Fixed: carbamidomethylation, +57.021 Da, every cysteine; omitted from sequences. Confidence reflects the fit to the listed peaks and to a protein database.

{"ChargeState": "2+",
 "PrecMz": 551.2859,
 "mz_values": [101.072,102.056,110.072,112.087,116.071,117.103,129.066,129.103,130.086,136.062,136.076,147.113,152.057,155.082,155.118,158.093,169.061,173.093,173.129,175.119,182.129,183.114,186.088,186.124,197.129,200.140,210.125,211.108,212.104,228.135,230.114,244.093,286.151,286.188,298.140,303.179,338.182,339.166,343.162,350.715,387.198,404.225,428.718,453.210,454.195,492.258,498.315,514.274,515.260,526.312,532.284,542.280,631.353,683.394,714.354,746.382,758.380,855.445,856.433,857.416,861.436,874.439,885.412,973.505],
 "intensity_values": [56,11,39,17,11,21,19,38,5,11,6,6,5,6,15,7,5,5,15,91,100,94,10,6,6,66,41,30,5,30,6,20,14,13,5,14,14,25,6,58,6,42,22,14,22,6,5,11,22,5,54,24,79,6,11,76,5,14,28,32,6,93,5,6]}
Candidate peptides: {"QVQDVQTQR": "99%"}
PTMs: none; Molecular formula: C44H76N16O17; Bonds covered: 8 of 8; Source protein: EF hand domain-containing protein (NCU09469, Q7SC12); Position in protein: 553-561
Fragment matches: a1 = 101.072, immonium R-NH3 = 112.087, y1-NH3 = 158.093, y1 = 175.119, a2 = 200.140, b2-H2O = 210.125, b2-NH3 = 211.108, internal-QT-H2O = 212.104, b2 = 228.135, internal-QT = 230.114, internal-QD = 244.093, y2-NH3 = 286.151, y2 = 303.179, b3-H2O = 338.182, b3-NH3 = 339.166, internal-VQD = 343.162, y3-NH3 = 387.198, y3 = 404.225, y7-H2O^2+ = 428.718, b4-H2O = 453.210, b4-NH3 = 454.195, y4-H2O = 514.274, y4-NH3 = 515.260, y4 = 532.284, prec-H2O^2+ = 542.280, y5 = 631.353, y6 = 746.382, y7-H2O = 856.433, y7-NH3 = 857.416, y7 = 874.439, y8 = 973.505

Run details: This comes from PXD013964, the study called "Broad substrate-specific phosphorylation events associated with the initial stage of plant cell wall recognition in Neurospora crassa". The sample originates from Neurospora crassa. Experimental condition: strain: FGSC 2489; genotype: wild type; medium: Vogel's salts, pre-grown on 2% sucrose; treatment: cellobiose; dose: 0.5%; time: 2 minute. Digest: trypsin. Mass spectrometer used: Q Exactive.